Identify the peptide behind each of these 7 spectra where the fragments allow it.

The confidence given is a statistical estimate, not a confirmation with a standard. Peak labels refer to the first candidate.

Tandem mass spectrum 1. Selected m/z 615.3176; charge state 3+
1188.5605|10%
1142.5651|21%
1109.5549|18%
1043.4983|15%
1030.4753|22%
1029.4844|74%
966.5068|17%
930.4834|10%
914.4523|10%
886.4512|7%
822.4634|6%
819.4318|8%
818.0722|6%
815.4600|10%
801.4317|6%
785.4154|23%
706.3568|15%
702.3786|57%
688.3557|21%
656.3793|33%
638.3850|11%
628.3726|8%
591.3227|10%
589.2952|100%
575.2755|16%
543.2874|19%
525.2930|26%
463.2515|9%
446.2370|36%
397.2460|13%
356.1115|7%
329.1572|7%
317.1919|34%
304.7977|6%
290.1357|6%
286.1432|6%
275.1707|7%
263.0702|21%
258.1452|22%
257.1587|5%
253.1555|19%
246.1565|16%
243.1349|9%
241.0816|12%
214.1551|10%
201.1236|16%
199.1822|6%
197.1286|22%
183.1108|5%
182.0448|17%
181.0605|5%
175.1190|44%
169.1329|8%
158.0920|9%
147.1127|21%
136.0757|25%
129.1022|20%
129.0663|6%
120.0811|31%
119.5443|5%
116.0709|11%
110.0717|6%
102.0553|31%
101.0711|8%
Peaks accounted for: 175.12 -> y1 +R, 246.16 -> y2 +A, 317.19 -> y3 +A, 446.24 -> y4 +E, 589.30 -> y5 +E[+14.0157], 702.38 -> y6 +I, 815.46 -> y7 +L, 930.48 -> y8 +D, 1188.56 -> y10 +EE, 329.16 -> b3 +RGD, 543.29 -> b5 +IT, 656.38 -> b6 +I, 785.42 -> b7 +E, 914.45 -> b8 +E, 1029.48 -> b9 +D, 1142.57 -> b10 +L, 158.09 -> y1-17, 286.14 -> y5-18^2, 243.13 -> internal IE, 102.06 -> Imm-E
Assignment: RGDITIEEDLIE[+14.0157]EAAR, fairly confident
Modified residues: methylation on E12
Elemental formula: C77H130N22O30
Share of listed intensity explained: 50%
Order not fixed by the main ion series: R1-D3, I4-T5

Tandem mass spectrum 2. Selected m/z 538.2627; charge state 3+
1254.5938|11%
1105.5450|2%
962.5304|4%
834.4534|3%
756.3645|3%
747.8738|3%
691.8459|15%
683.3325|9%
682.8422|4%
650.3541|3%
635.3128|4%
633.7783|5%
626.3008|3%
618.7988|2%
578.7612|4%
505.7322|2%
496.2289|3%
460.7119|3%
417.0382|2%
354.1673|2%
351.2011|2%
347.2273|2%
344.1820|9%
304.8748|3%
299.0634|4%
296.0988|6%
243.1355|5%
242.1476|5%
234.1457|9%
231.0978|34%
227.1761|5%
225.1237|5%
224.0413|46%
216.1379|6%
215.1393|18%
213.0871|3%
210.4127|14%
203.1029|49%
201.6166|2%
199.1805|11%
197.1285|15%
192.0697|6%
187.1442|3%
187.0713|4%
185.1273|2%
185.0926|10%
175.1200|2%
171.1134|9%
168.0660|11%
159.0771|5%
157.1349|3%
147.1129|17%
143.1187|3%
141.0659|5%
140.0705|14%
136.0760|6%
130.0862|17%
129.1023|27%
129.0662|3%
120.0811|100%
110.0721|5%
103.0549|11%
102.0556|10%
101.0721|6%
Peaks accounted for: 147.11 -> y1 +K, 234.15 -> y2 +S, 347.23 -> y3 +L, 578.76 -> y11^2, 691.85 -> y13^2 +LI, 756.36 -> y14^2 +E, 231.10 -> b2 +TE, 344.18 -> b3 +L, 129.10 -> y1-18, 130.09 -> y1-17, 626.30 -> y12-18^2, 682.84 -> y13-18^2, 683.33 -> y13-17^2, 213.09 -> b2-18, 203.10 -> a2, 102.06 -> Imm-E
Assignment: TELINAVAEASELSK and a calcium ion in place of two protons (+37.947 Da), position not fixed by the fragments, fairly confident

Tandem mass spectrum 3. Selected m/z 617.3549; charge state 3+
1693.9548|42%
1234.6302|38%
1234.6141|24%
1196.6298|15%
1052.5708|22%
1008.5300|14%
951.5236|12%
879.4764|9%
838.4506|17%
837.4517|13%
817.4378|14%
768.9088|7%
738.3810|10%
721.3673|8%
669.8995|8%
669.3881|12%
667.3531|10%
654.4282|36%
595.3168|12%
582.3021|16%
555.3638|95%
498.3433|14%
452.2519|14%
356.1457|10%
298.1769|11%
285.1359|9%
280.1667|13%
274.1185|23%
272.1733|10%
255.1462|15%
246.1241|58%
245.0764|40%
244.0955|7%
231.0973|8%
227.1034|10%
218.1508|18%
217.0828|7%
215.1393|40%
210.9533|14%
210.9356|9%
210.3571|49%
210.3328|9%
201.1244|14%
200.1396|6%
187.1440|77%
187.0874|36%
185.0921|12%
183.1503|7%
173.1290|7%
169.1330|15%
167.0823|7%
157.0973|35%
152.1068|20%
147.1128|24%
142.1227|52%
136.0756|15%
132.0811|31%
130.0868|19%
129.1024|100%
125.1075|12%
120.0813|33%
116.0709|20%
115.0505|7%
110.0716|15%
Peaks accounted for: 272.17 -> y2 +PR, 498.34 -> y4 +LL, 555.36 -> y5 +G, 654.43 -> y6 +V, 669.39 -> y12^2, 1693.95 -> y15 +DQI, 157.10 -> b2 +GV, 1196.63 -> b11, 255.15 -> y2-17, 129.10 -> a2, 280.17 -> internal PLS-18, 298.18 -> internal PLS
Assignment: GVDQIRPLSSE[+14.0157]VGLLPR, doubtful or GVDQIR[+14.0157]PLSSEVGLLPR, doubtful
These differ only in where the modification sits.

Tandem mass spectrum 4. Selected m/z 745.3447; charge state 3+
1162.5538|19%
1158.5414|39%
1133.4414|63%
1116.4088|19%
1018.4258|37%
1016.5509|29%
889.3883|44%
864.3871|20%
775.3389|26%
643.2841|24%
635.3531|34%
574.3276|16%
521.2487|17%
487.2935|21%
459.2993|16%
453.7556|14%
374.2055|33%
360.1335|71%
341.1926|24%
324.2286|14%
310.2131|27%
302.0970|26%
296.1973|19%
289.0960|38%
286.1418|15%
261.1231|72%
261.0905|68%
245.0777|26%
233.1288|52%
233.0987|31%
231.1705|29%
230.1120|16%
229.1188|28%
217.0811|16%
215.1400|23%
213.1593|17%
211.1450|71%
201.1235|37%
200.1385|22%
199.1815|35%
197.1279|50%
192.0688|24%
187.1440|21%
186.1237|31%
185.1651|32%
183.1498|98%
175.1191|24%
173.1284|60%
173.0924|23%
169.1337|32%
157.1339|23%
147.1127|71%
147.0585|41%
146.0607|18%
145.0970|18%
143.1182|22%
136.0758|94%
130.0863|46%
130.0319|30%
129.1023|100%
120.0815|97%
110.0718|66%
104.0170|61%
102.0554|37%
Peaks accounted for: 147.11 -> y1 +K, 341.19 -> y3 +GH, 775.34 -> y6 +DW[+3.9949]E, 889.39 -> y7 +N, 1018.43 -> y8 +E, 1133.44 -> y9 +D, 261.12 -> b2 +YP, 374.21 -> b3 +I, 487.29 -> b4 +I, 574.33 -> b5 +S, 129.10 -> y1-18, 130.09 -> y1-17, 643.28 -> y5-17, 1116.41 -> y9-17, 233.13 -> a2, 459.30 -> a4, 286.14 -> internal DGL, 302.10 -> internal EDG, 324.23 -> internal PII, 102.06 -> Imm-E, 110.07 -> Imm-H, 136.08 -> Imm-Y
Assignment: YPIISIEDGLDENDW[+3.9949]EGHK, fairly confident
Modified residues: oxidation to kynurenine on W15
Elemental formula: C98H144N24O36
Share of listed intensity explained: 39%
Order not fixed by the main ion series: Y1-P2, I6-L10, D14-E16, G17-H18

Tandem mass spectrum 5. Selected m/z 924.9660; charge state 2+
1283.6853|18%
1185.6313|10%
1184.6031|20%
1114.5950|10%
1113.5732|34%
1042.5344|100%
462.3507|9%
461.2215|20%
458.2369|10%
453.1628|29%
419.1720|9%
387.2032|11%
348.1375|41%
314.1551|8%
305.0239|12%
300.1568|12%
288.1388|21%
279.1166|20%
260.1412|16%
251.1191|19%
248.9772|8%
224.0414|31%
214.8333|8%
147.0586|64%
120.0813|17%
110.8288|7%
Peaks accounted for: 1042.53 -> y9, 1113.57 -> y10 +A, 1184.60 -> y11 +A, 1283.69 -> y12 +V, 279.12 -> b2 +FM, 453.16 -> b3 +C[+71.0371], 251.12 -> a2, 260.14 -> internal C[+71.0371]L-28, 288.14 -> internal C[+71.0371]L, 300.16 -> internal GVE[+14.0157], 387.20 -> internal C[+71.0371]LV, 120.08 -> Imm-F
Assignment: FMC[+71.0371]LVAAPEGVE[+14.0157]ELQK, doubtful or FMC[+71.0371]LVAAPEGVEE[+14.0157]LQK, doubtful or FMC[+71.0371]LVAAPE[+14.0157]GVEELQK, doubtful
These differ only in where the modification sits.

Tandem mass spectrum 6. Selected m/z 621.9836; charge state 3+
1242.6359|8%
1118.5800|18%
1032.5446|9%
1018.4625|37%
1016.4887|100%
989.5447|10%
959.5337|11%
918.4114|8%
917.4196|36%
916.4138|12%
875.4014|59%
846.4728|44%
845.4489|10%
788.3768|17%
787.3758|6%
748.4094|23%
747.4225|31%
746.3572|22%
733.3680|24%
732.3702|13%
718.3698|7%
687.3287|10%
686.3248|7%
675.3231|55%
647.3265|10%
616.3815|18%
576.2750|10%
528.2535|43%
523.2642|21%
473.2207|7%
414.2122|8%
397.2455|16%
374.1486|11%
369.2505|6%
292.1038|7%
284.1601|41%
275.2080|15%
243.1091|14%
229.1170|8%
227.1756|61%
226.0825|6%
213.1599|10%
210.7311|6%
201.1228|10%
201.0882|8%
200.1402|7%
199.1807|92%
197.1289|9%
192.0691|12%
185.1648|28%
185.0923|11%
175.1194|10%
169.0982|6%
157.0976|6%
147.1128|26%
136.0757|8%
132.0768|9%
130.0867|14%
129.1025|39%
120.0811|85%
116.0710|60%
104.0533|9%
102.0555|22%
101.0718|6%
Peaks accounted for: 147.11 -> y1 +K, 275.21 -> y2 +K, 616.38 -> y5 +NQV, 747.42 -> y6 +M, 989.54 -> y8 +E[+14.0157]V, 1118.58 -> y9 +E, 414.21 -> b3 +RQE, 528.25 -> b4 +N, 675.32 -> b5 +F, 746.36 -> b6 +A, 875.40 -> b7 +E, 1018.46 -> b8 +E[+14.0157], 129.10 -> y1-18, 130.09 -> y1-17, 647.33 -> a5, 374.15 -> internal MNQ, 473.22 -> internal VMNQ, 101.07 -> Imm-Q, 102.06 -> Imm-E, 104.05 -> Imm-M, 120.08 -> Imm-F
Assignment: RQENFAEE[+14.0157]VMNQVKK, fairly confident
Modified residues: methylation on E8
Elemental formula: C79H130N24O26S
Share of listed intensity explained: 40%
Order not fixed by the main ion series: R1-E3, N11-V13

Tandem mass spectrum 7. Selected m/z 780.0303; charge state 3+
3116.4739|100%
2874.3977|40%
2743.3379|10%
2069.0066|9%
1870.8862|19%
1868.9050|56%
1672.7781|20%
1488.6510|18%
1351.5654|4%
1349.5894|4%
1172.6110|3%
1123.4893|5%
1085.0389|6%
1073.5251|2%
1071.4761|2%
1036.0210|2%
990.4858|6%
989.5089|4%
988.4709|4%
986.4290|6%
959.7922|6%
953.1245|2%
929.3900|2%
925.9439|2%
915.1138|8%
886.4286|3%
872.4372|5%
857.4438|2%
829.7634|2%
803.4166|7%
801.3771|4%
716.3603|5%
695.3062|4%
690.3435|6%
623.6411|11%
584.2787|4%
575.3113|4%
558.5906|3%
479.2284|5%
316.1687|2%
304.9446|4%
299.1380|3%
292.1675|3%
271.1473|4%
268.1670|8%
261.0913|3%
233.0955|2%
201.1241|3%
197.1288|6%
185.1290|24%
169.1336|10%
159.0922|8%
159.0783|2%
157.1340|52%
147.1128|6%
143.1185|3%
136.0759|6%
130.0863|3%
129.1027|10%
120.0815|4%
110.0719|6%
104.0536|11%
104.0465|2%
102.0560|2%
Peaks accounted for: 147.11 -> y1 +K, 575.31 -> y6, 690.34 -> y7 +D, 803.42 -> y8 +I, 989.51 -> y9 +W, 988.47 -> b8, 1349.59 -> b11 +TME, 129.10 -> y1-18, 130.09 -> y1-17, 1071.48 -> b9-18, 102.06 -> Imm-E, 104.05 -> Imm-M, 159.09 -> Imm-W
Assignment: RTVC[+71.0371]EE[+14.0157]NATMEWIDGNIGSK, doubtful or RTVC[+71.0371]E[+14.0157]ENATMEWIDGNIGSK, doubtful or R[+14.0157]TVC[+71.0371]EENATMEWIDGNIGSK, doubtful
These differ only in where the modification sits.

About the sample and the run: Origin (species): Bacillus subtilis subsp. subtilis str. 168. Protein cleavage by trypsin. Recorded on Q Exactive.